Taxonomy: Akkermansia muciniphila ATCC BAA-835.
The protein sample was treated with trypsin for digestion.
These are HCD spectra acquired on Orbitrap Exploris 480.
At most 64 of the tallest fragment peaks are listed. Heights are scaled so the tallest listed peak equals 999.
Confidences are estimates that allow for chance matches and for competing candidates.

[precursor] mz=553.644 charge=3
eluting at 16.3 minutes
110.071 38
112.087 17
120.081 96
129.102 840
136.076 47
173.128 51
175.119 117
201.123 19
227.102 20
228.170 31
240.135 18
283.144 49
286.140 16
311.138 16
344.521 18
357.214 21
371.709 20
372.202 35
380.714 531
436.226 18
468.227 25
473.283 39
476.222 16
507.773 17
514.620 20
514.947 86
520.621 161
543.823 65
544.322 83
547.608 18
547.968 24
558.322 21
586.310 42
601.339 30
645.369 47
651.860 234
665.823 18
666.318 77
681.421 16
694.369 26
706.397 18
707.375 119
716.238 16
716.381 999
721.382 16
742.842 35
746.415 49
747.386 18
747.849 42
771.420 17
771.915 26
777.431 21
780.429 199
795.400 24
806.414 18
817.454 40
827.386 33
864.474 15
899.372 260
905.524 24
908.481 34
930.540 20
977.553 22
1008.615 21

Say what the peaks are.
y1 at 175.119, y4 at 473.283, y5 at 544.322, y6 at 645.369, y7 at 746.415, y8 at 817.454, y9 at 930.540, y10^2 at 543.823, y11^2 at 601.339, y12^2 at 651.860, y13^2 at 716.381, y14^2 at 780.429, y14^3 at 520.621, b2 at 228.170, b3 at 357.214, y13-18^2 at 707.375, y14-18^2 at 771.420, y14-17^2 at 771.915, precursor-17^3 at 547.968, imm. R-17 at 112.087

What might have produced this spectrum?
VKETDRIATTAANLR
How sure: almost certain